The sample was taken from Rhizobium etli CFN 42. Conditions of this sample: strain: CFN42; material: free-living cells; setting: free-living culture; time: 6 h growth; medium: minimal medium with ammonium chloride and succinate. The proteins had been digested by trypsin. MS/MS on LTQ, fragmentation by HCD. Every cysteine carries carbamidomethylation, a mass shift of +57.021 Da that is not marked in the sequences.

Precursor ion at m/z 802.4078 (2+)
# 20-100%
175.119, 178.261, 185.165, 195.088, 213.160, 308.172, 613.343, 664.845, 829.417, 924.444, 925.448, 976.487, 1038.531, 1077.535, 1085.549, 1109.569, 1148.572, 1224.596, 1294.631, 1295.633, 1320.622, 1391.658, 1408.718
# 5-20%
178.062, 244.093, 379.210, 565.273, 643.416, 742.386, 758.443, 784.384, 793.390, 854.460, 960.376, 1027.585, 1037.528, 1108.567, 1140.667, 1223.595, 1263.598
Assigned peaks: y1+ +R 175.119; y5+ 613.343; y6+ +E 742.386; y7+ +S 829.417; y8+ +F 976.487; y9+ +T 1077.535; y10+ +A 1148.572; y11+ +D 1263.598; y12+ +G 1320.622; y13+ +A 1391.658; b2+ +LV 213.160; a2+ 185.165; int AGD 244.093
Assignment: LVAGDATFSEPNLNR - 0.99
Modifications: none | Monoisotopic mass: 1602.8002 Da | Mass error: +0.5 ppm | Taxon: Rhizobium etli | Precursor neutral mass: 1602.801 Da | Residues whose order the peaks leave open: L1-V2, P11-N14
Likely co-fragmented peptide: GHIADAISETGFEVR (2+), giving b2+ 195.088; b3+ 308.172; b4+ 379.210; b6+ 565.273; y8+ 924.444; y9+ 1037.528; y10+ 1108.567; y11+ 1223.595; y12+ 1294.631